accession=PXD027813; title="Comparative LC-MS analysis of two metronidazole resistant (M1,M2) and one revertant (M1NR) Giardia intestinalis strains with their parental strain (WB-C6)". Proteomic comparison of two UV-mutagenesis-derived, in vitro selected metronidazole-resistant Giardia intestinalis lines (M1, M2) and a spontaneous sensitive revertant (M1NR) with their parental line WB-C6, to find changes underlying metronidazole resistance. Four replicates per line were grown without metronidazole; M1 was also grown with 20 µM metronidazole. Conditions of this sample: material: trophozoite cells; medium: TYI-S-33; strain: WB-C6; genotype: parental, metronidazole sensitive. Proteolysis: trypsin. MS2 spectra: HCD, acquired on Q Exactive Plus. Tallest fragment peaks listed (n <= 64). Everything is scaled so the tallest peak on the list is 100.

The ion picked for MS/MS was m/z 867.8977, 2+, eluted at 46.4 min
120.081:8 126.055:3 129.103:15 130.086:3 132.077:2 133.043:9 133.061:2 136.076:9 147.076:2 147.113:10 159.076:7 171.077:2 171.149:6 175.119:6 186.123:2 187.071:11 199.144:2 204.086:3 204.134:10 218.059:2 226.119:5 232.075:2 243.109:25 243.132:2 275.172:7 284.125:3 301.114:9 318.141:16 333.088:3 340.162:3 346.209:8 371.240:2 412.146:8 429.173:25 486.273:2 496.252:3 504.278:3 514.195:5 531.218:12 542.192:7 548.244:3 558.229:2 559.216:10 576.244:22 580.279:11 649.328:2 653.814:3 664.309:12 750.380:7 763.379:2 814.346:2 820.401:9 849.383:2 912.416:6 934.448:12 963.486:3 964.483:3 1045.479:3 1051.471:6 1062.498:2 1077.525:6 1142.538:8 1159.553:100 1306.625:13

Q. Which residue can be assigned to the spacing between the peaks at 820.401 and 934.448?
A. The residue matching the gap of 114.047 is asparagine (N), residue mass 114.043.

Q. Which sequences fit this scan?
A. DANQFPQNGVC[Carbamidomethyl]SAAAGK (confidence 99%)

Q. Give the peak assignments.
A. 120.081 is imm. F; 129.103 is y1-H2O; 130.086 is y1-NH3; 133.043 is imm. C(cam); 147.113 is y1; 159.076 is a2; 186.123 is y2-H2O; 187.071 is b2; 204.134 is y2; 226.119 is int PQ; 243.109 is int NQ; 275.172 is y3; 301.114 is b3; 340.162 is int PQN; 346.209 is y4; 412.146 is b4-NH3; 429.173 is b4; 496.252 is int PQNGV; 504.278 is y6; 548.244 is a5; 558.229 is b5-H2O; 559.216 is b5-NH3; 576.244 is b5; 580.279 is y12(2+); 653.814 is y13(2+); 664.309 is y7; 763.379 is y8; 820.401 is y9; 934.448 is y10; 1045.479 is y11-NH3; 1062.498 is y11; 1159.553 is y12; 1306.625 is y13

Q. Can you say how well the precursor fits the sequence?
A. Against the calculated m/z of 867.8968, the error is +1.0 ppm.

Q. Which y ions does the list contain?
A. y1, y2, y3, y4, y6, y7, y8, y9, y10, y11, y12 and y13.

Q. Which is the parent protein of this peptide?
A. VSP with INR (GL50803_00101074, E2RU43, Giardia intestinalis), residues 520 to 536 (shared; other genes: 1).

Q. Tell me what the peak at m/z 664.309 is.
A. The signal at m/z 664.309 corresponds to y7, namely the last 7 residues (CSAAAGK), charge 1+.